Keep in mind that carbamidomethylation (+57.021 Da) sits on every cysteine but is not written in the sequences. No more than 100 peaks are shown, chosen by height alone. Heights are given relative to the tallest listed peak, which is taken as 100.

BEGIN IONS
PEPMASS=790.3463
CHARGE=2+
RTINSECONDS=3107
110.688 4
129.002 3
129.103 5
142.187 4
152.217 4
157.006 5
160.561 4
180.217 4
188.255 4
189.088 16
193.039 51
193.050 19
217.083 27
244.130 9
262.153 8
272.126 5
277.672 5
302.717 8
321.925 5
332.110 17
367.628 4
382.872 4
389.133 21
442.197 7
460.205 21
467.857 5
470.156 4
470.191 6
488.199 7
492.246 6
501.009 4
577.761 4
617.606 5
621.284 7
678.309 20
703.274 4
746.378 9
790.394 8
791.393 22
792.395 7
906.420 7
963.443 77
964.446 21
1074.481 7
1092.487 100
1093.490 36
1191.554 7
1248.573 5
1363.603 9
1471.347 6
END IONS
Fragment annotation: 262.153: y2; 492.246: y4; 621.284: y5; 678.309: y6; 906.420: y8; 963.443: y9; 1092.487: y10; 1191.554: y11; 1248.573: y12; 1363.603: y13; 217.083: b2; 332.110: b3; 389.133: b4; 488.199: b5; 1074.481: y10-H2O; 470.191: b5-H2O; 189.088: a2; 460.205: a5; 272.126: int DGV; 964.446: y9 isotope; 1093.490: y10 isotope
Putative peptide: SEDGVEGDLGETQ[+0.9840]SR
Estimated confidence: confident
Modifications: deamidation on Q13
Formula: C61H98N18O31
Error: +8.5 ppm
Protein: Neuroblast differentiation-associated protein AHNAK (AHNAK, Q09666)
Protein positions: 135-149
Organism: Homo sapiens
Neutral mass: 1578.678 Da
Order taken from the database: S1-E2, D8-L9, T12-Q13, S14-R15

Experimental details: The sample analysed here came from Homo sapiens. Recorded for this sample: material: saliva; clinical group: healthy; fraction: 5. Proteolysis: trypsin. The experiment used HCD for fragmentation.